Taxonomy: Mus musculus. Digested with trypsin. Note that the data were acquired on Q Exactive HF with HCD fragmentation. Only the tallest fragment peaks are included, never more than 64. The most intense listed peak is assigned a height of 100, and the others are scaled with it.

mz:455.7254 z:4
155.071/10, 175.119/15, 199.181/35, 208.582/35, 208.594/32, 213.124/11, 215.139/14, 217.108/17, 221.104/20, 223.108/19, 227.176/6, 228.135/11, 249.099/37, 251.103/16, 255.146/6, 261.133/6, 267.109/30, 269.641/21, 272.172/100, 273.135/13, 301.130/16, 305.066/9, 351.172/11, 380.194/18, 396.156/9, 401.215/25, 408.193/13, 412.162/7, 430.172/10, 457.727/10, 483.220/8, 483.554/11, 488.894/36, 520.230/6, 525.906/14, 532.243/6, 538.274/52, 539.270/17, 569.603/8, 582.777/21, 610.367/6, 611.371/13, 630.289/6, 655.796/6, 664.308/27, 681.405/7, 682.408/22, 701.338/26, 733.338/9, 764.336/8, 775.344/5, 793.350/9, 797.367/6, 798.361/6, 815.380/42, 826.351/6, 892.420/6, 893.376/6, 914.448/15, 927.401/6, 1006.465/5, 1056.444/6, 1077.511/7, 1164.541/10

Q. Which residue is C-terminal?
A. The residue is arginine (R).

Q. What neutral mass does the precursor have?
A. Mass (neutral) 1818.872 Da, computed as (m/z − 1.00728) × 4.

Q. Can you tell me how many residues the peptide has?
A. The peptide is 14 residues long.

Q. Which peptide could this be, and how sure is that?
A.
1) LLEHYSYVNYHEPR - high, 99%

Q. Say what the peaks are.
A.
| m/z | ion |
|---|---|
| 175.119 | y1 |
| 199.181 | a2 |
| 223.108 | internal-YS-CO |
| 227.176 | b2 |
| 249.099 | internal-EH-H2O |
| 251.103 | internal-YS |
| 255.146 | y2-NH3 |
| 267.109 | internal-EH |
| 269.641 | y4²⁺ |
| 272.172 | y2 |
| 273.135 | internal-HY-CO |
| 301.130 | internal-HY |
| 351.172 | y5²⁺ |
| 380.194 | internal-LEH |
| 401.215 | y3 |
| 408.193 | y6²⁺ |
| 412.162 | internal-EHY-H2O |
| 430.172 | internal-EHY |
| 457.727 | y7²⁺ |
| 488.894 | y11³⁺ |
| 538.274 | y4 |
| 569.603 | y13³⁺ |
| 582.777 | y9²⁺ |
| 655.796 | y10-NH3²⁺ |
| 664.308 | y10²⁺ |
| 701.338 | y5 |
| 798.361 | y6-NH3 |
| 815.380 | y6 |
| 914.448 | y7 |
| 1077.511 | y8 |
| 1164.541 | y9 |

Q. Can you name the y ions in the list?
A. y1, y2, y3, y4, y5, y6, y7, y8, y9, y10, y11 and y13.